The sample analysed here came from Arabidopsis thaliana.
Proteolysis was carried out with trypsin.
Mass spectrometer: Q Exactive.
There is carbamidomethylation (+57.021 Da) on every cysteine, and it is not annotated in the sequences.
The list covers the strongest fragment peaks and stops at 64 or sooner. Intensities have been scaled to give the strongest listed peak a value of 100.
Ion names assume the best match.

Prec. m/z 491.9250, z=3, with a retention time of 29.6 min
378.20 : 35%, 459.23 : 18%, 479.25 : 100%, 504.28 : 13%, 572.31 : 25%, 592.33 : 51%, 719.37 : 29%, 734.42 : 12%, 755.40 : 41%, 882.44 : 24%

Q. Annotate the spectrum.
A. 378.20 is y_4, 459.23 is b_4, 479.25 is y_5, 572.31 is b_5, 592.33 is y_6, 719.37 is b_6, 755.40 is y_7, 882.44 is b_7

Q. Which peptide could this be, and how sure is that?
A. SQKDIFYITGSSK - 99%

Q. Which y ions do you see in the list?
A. y4, y5, y6 and y7.

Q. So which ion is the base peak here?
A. That peak, m/z 479.25, is y_5: the last 5 residues (TGSSK), charge 1+.

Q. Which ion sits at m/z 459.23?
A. Identity of m/z 459.23: b_4 - the first 4 residues (SQKD), charge 1+.